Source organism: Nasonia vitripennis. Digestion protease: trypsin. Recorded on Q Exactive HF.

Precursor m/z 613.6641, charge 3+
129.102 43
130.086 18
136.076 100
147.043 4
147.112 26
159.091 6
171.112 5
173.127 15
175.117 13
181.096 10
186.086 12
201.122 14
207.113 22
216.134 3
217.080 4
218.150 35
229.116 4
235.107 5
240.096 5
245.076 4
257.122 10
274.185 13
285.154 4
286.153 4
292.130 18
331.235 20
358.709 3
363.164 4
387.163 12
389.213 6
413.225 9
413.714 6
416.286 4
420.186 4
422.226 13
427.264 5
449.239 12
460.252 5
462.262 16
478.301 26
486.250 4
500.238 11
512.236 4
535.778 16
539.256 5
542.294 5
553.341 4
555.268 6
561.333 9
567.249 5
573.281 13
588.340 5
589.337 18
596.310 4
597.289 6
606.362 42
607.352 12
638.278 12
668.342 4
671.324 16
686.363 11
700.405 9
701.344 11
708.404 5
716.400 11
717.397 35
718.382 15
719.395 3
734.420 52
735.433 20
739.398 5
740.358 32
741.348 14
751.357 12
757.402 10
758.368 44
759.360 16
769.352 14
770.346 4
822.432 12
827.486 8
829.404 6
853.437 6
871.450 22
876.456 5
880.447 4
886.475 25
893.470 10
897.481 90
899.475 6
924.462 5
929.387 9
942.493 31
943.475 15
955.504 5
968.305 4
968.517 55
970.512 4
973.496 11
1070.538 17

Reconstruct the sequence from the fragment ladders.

The uncharged mass of the precursor at m/z 613.6641 (3+) is 1837.970 Da.

The y-ion series, read from the C-terminus, with a start of 19.018 (water plus a proton):
y1 147.112: +128.094 = K
y2 218.150: +71.038 = A
y3 331.235: +113.085 = L/I
y4 478.301: +147.066 = F
y5 606.362: +128.061 = Q
y6 734.420: +128.058 = Q
y7 897.481: +163.061 = Y
y8 968.517: +71.036 = A
Between the last y ion and the whole peptide (MH+): 870.46 = an unread stretch

Reading the b ions from the N-terminus, with a proton (1.007) as the start:
b2 186.086: +185.079 = a gap that may be A + N, or G + Q (this step gives no order)
b4 427.264: +241.178 = a gap that may be K + L/I (this step gives no order)
b5 542.294: +115.030 = D
b6 671.324: +129.030 = E
b7 758.368: +87.044 = S
b8 871.450: +113.082 = L/I
b9 942.493: +71.043 = A

These singly charged ions give only part of the sequence: (185.079 Da)(241.178 Da)DESLAYQQFLAK. Mass does not tell L from I, so L stands for either.

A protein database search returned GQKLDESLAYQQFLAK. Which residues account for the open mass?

- GQ: calculated 185.080, observed 185.079
- KL: calculated 241.179, observed 241.178
Calculated mass 1837.957 Da; observed 1837.970 Da.

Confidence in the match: probable, 90%
Annotation: y1 +K 147.11 | y2 +A 218.15 | y3 +L 331.24 | y4 +F 478.30 | y5 +Q 606.36 | y6 +Q 734.42 | y7 +Y 897.48 | y7^2 449.24 | y8 +A 968.52 | b2 +GQ 186.09 | b4 +KL 427.26 | b5 +D 542.29 | b6 +E 671.32 | b7 +S 758.37 | b8 +L 871.45 | b9 +A 942.49 | y1-18 129.10 | y1-17 130.09 | y2-17 201.12 | y5-17 589.34 | y6-17 717.40 | y7-17 880.45 | b7-18 740.36 | b7-17 741.35 | b8-18 853.44 | b9-18 924.46 | internal-AY-28 207.11 | internal-ES 217.08 | internal-LD 229.12 | internal-AY 235.11 | internal-DE 245.08 | internal-QQ 257.12 | internal-YQ 292.13 | internal-AYQ 363.16 | internal-YQQ 420.19 | internal-QFLA 460.25 | immonium Y 136.08